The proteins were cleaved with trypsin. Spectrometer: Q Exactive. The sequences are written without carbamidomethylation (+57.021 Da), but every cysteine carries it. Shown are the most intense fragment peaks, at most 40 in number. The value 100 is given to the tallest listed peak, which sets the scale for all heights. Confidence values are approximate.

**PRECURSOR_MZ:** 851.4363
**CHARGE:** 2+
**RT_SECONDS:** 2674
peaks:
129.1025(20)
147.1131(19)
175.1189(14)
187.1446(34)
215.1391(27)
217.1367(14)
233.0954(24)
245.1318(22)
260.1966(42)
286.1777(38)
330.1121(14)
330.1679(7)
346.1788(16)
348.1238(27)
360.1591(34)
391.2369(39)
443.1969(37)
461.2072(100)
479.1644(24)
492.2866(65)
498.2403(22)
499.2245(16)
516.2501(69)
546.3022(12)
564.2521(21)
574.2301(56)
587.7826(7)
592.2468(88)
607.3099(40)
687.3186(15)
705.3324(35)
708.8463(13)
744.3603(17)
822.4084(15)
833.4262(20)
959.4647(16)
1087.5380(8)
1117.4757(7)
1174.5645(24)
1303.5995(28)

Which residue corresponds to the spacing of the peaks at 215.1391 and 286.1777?
The step is 71.0386; alanine (A) has residue mass 71.0371 and matches it.

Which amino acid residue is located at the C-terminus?
Arginine, written R.

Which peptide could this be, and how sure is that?
TIAIESGAHFEGSVQR - 0.90

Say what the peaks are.
ion	m/z
y(1)+	175.1189
a(2)+	187.1446
b(2)+	215.1391
b(3)+	286.1777
internal-IES	330.1679
y(5)+	546.3022
y(11)++	587.7826
y(13)++	708.8463
y(14)++	744.3603
y(7)+	822.4084
y(8)+	959.4647
y(10)+	1087.5380
y(11)+	1174.5645
y(12)+	1303.5995

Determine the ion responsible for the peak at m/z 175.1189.
What appears at m/z 175.1189 is y(1)+, namely the last residue (R), charge 1+.

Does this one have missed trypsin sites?
Missed cleavages: none.